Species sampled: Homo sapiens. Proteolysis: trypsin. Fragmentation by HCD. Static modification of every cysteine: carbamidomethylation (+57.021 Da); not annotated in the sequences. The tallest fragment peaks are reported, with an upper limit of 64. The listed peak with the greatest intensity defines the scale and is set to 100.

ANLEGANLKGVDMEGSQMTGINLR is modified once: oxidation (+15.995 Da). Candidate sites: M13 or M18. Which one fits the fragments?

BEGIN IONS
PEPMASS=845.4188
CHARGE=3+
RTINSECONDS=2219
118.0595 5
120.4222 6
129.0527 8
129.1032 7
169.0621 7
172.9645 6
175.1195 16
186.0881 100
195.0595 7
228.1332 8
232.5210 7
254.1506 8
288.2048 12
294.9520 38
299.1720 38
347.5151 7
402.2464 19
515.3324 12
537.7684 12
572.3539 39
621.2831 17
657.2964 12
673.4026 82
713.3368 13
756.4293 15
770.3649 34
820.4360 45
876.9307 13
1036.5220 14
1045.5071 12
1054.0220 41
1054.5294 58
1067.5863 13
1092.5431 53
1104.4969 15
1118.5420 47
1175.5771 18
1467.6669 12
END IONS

y7 at 820.4360 and y10 at 1092.5431 can be matched with the modification on M18, but not with it on M13. The site is M18, that is, ANLEGANLKGVDMEGSQM[Oxidation]TGINLR.

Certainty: 99%
Fragment ions: {"b2-17": 169.0621, "y1": 175.1195, "b2": 186.0881, "int(NL)": 228.1332, "y2": 288.2048, "b3": 299.1720, "y3": 402.2464, "y4": 515.3324, "y10-18^2": 537.7684, "y5": 572.3539, "y6": 673.4026, "b14-17^2": 713.3368, "y7": 820.4360, "y20-17^2": 1045.5071, "y20^2": 1054.0220, "y20^2+i": 1054.5294, "b11": 1067.5863, "y10": 1092.5431, "y21^2": 1118.5420, "y13": 1467.6669}